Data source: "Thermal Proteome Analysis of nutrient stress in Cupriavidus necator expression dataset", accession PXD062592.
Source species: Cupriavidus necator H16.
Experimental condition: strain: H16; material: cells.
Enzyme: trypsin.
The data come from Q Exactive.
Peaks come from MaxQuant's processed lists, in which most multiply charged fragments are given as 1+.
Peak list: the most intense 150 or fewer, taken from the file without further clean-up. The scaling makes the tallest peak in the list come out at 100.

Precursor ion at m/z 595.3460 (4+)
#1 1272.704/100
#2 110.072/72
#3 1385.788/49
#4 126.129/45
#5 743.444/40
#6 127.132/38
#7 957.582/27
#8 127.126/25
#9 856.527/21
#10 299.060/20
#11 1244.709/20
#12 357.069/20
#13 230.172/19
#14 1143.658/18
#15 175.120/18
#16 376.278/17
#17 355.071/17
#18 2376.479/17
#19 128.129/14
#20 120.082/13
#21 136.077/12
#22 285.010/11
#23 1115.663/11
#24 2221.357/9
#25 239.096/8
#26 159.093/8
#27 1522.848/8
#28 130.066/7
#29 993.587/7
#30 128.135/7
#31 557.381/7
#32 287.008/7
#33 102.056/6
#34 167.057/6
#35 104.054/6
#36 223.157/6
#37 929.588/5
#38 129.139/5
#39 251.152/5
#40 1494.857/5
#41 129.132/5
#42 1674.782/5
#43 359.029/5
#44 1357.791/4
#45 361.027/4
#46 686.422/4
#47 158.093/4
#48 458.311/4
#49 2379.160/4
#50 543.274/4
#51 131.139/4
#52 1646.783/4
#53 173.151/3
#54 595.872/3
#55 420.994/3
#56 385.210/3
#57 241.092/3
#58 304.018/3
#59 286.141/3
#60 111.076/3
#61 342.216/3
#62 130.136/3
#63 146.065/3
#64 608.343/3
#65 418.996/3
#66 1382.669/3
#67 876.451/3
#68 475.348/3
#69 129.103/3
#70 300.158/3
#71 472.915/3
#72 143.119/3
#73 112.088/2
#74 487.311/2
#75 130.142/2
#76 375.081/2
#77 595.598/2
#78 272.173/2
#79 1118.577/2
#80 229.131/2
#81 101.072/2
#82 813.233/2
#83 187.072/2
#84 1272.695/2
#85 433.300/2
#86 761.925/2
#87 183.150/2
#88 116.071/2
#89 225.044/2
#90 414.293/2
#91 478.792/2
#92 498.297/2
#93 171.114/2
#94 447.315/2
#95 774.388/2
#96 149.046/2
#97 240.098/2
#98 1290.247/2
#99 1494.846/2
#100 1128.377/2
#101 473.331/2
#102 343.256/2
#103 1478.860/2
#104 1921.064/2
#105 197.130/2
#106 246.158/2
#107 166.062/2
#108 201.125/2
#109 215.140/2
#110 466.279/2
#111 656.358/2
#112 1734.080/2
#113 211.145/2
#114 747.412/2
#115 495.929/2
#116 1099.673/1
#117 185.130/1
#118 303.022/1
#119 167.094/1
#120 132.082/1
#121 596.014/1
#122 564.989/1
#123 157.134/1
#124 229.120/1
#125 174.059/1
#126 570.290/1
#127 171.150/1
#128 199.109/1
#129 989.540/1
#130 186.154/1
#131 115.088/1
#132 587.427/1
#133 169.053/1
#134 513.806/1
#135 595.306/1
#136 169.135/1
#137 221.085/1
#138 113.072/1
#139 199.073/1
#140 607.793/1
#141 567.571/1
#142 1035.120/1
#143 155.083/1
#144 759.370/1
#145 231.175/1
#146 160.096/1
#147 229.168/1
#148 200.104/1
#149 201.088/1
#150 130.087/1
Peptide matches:
1. [+229.1629]-K[+229.1629]GPSEWELHIGEVVLAR - secure, 99%
Formula: C103[13C]8H178N26[15N]2O29
Calculated mass: 2377.3524 Da
Bond coverage: 12 of 16
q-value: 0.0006
Protein: AsmA family protein (asmA, Q0K7Z2)
Position in protein: 148-164
Residues the ladder does not order: G2-E5, V14-L15
Assigned peaks: 175.120 y1, 246.158 y2, 458.311 y4, 557.381 y5, 686.422 y6, 743.444 y7, 856.527 y8, 993.587 y9, 587.427 b1, 957.582 b5, 1143.658 b6, 1272.695 b7, 1385.788 b8, 1522.848 b9, 761.925 b9^2, 564.989 b11^3, 1921.064 b13, 158.093 y1-17, 229.131 y2-17, 342.216 y3-17, 929.588 a5, 1115.663 a6, 1244.709 a7, 1357.791 a8, 1494.857 a9, 286.141 internal-GEV, 300.158 internal-IGE, 385.210 internal-GEVV, 102.056 imm. E, 110.072 imm. H, 112.088 imm. R-17, 159.093 imm. W, 230.172 tag ion, 126.129 tag reporter, 127.126 tag reporter, 127.132 tag reporter, 128.129 tag reporter, 128.135 tag reporter, 129.132 tag reporter, 129.139 tag reporter, 130.136 tag reporter, 130.142 tag reporter, 131.139 tag reporter, 111.076 imm. H isotope, 160.096 imm. W isotope, 231.175 tag ion isotope